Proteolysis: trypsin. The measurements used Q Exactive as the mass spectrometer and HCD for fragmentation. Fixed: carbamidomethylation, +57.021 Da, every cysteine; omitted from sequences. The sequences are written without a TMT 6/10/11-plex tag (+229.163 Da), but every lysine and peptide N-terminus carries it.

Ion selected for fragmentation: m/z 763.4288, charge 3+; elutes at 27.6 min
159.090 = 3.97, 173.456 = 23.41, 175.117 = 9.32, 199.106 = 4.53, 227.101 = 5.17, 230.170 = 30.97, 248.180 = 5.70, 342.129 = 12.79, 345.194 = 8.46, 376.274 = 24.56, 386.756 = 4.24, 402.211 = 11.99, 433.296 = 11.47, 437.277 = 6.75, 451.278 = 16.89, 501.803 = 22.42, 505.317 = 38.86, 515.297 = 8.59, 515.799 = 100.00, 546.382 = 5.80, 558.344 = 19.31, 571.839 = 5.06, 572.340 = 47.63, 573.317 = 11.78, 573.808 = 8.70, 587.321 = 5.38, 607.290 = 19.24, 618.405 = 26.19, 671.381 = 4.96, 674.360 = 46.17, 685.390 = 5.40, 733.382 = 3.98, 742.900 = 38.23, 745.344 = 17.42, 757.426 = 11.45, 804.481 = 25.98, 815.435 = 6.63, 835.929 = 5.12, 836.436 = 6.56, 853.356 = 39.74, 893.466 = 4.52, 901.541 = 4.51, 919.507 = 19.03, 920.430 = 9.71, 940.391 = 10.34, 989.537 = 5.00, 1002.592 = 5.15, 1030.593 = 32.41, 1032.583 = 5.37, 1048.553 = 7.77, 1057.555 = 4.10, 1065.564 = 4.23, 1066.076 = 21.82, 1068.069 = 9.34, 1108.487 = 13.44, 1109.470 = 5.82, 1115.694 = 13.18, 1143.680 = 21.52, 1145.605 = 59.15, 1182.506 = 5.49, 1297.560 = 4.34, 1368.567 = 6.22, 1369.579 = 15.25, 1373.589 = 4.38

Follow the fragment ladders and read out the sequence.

Given a precursor m/z of 763.4288 and a charge of 3+, the neutral mass equals 2287.265 Da.

y ladder, read from the C-terminal end, beginning with water plus a proton (19.018):
y1 376.274: +357.256 = K(+229.16)
y2 505.317: +129.043 = E
y3 618.405: +113.088 = L/I
y4 804.481: +186.076 = W
y5 919.507: +115.026 = D
y6 1048.553: +129.046 = E
y7 1145.605: +97.052 = P
From the final y ion to the whole peptide (MH+): 1142.67 = an unresolved gap

Start at 1.007 (a proton) and follow the b series from the N-terminus:
b? 901.541: +900.534 = an unresolved gap
b? 1030.593: +129.052 = E
b? 1143.680: +113.087 = L/I

Sequence with mass gaps: <gap 900.534>ELPEDWLEK. Mass does not tell L from I, so L stands for either.

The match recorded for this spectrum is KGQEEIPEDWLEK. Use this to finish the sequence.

[+229.1629]-K[+229.1629]GQE accounts for the 900.534 gap (calc. 900.543).
The whole peptide comes to 2287.267 Da, against 2287.265 measured.

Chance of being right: 0.99
Ion assignments: 159.090 -> Imm-W, 199.106 -> internal PE-28, 227.101 -> internal PE, 230.170 -> tag ion, 342.129 -> internal PED, 376.274 -> y1, 386.756 -> b3^2+, 451.278 -> b4^2+, 505.317 -> y2, 515.799 -> b5^2+, 572.340 -> b6^2+, 618.405 -> y3, 685.390 -> b8^2+, 742.900 -> b9^2+, 757.426 -> p-18^3+, 804.481 -> y4, 835.929 -> b10^2+, 836.436 -> b10^2+ 13C, 901.541 -> b4, 919.507 -> y5, 1002.592 -> a5, 1030.593 -> b5, 1048.553 -> y6, 1143.680 -> b6, 1145.605 -> y7